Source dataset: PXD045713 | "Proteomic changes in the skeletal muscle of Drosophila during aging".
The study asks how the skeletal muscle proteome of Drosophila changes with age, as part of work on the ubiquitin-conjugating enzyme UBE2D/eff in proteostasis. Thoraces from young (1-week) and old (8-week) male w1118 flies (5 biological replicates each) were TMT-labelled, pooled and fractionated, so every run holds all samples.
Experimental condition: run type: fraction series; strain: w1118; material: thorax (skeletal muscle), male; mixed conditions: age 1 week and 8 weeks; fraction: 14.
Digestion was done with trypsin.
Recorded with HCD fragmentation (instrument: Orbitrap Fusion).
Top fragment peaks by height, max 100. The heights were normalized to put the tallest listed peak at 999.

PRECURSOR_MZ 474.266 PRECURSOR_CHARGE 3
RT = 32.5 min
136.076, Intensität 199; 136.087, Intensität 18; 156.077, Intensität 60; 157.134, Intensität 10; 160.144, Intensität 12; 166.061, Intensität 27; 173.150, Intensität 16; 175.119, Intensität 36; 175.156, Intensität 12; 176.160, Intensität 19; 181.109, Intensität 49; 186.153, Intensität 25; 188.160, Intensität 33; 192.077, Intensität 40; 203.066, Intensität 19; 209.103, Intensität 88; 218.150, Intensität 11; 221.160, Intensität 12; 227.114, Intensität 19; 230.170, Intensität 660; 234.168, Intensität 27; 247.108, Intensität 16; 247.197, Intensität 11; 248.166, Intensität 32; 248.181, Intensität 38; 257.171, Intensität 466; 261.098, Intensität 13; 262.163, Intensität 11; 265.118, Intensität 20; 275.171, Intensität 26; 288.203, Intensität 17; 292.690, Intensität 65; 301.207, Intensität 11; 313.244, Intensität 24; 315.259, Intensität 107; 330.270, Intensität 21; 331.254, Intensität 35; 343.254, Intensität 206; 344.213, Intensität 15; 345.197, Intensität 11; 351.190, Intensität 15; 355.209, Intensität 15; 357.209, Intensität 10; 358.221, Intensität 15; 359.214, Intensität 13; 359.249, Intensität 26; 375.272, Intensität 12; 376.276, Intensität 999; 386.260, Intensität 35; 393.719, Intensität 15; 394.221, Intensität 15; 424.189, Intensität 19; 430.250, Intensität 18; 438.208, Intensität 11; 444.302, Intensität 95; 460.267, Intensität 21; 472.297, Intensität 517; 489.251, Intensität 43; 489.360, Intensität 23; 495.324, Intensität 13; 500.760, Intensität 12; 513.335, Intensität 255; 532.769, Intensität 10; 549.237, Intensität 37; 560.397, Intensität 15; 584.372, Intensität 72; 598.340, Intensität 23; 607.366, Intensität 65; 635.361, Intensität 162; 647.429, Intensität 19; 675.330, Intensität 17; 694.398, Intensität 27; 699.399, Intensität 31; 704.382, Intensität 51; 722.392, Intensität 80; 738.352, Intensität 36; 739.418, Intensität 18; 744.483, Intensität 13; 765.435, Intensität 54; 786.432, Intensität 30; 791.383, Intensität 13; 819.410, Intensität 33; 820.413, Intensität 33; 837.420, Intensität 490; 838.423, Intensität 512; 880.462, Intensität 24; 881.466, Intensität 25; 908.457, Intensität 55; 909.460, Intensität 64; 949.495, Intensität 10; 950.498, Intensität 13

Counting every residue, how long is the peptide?
Number of residues: 8.

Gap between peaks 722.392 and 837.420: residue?
The spacing comes out at 115.028. That corresponds to aspartate (D), residue mass 115.027.

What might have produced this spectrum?
(tmt)-LEYSDAHK(tmt)
Posterior probability: 0.99

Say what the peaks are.
376.276	y1
230.170	cleaved tag
472.297	b2
838.423	b5 13C
837.420	b5
257.171	y2 2+
513.335	y2
343.254	b1
136.076	imm. Y
635.361	b3
315.259	a1
444.302	a2
209.103	int(AH)
722.392	b4
584.372	y3
292.690	y3 2+
607.366	a3
908.457	b6
704.382	b4-H2O
181.109	int(AH-CO)
820.413	b5-H2O 13C
819.410	b5-H2O
699.399	y4
786.432	y5
694.398	a4
359.249	y1-NH3
881.466	a6 13C
880.462	a6
203.066	int(SD)
394.221	y5 2+ 13C
393.719	y5 2+
495.324	y2-H2O
949.495	y6

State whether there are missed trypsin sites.
None present.

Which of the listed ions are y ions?
y1, y2, y3, y4, y5 and y6.

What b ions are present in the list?
b1, b2, b3, b4, b5 and b6.